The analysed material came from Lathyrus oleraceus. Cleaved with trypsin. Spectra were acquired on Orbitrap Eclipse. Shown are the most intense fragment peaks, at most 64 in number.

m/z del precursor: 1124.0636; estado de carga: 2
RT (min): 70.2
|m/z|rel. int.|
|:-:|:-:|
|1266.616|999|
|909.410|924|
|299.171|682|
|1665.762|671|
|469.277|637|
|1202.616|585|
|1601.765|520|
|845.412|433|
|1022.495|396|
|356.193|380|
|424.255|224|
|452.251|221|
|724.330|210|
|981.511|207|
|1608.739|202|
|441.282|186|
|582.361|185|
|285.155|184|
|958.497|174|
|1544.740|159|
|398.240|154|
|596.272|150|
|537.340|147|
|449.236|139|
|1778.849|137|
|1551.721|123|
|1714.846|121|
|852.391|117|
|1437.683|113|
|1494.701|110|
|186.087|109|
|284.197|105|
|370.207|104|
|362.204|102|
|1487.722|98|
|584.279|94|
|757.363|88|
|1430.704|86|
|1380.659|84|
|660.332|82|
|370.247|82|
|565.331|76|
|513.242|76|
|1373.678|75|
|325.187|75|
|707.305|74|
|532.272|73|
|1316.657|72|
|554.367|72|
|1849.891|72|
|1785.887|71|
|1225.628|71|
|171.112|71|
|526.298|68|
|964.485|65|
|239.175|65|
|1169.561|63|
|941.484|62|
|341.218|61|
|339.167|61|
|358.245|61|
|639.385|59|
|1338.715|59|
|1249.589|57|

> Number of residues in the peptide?
23 residues.

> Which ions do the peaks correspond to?
| m/z | ion |
|---|---|
| 362.204 | y_3+ +SQK |
| 449.236 | y_4+ +S |
| 596.272 | y_5+ +M[+15.9949] |
| 724.330 | y_6+ +Q |
| 852.391 | y_7+ +Q |
| 909.410 | y_8+ +G |
| 1022.495 | y_9+ +L |
| 1169.561 | y_10+ +F |
| 1266.616 | y_11+ +P |
| 1380.659 | y_12+ +N |
| 1437.683 | y_13+ +G |
| 1494.701 | y_14+ +G |
| 1551.721 | y_15+ +G |
| 1608.739 | y_16+ +G |
| 1665.762 | y_17+ +G |
| 1778.849 | y_18+ +I |
| 1849.891 | y_19+ +A |
| 171.112 | b_2+ +IG |
| 299.171 | b_3+ +Q |
| 398.240 | b_4+ +V |
| 469.277 | b_5+ +A |
| 582.361 | b_6+ +I |
| 639.385 | b_7+ +G |
| 981.511 | b_12+ |
| 1225.628 | b_14+ +PF |
| 1338.715 | b_15+ +L |
| 532.272 | y_5-CH4SO+ |
| 660.332 | y_6-CH4SO+ |
| 707.305 | y_6-NH3+ |
| 845.412 | y_8-CH4SO+ |
| 958.497 | y_9-CH4SO+ |
| 1202.616 | y_11-CH4SO+ |
| 1249.589 | y_11-NH3+ |
| 1316.657 | y_12-CH4SO+ |
| 1373.678 | y_13-CH4SO+ |
| 1430.704 | y_14-CH4SO+ |
| 1487.722 | y_15-CH4SO+ |
| 1544.740 | y_16-CH4SO+ |
| 1601.765 | y_17-CH4SO+ |
| 1714.846 | y_18-CH4SO+ |
| 1785.887 | y_19-CH4SO+ |
| 452.251 | b_5-NH3+ |
| 565.331 | b_6-NH3+ |
| 964.485 | b_12-NH3+ |
| 370.247 | a_4+ |
| 441.282 | a_5+ |
| 554.367 | a_6+ |
| 186.087 | int. GQ |
| 284.197 | int. VAI |
| 285.155 | int. GQV |
| 341.218 | int. VAIG |
| 356.193 | int. GQVA |

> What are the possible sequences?
IGQVAIGGGGGNPFLGQQM[+15.9949]SSQK (very high, 99%)

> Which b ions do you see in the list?
b2, b3, b4, b5, b6, b7, b12, b14 and b15.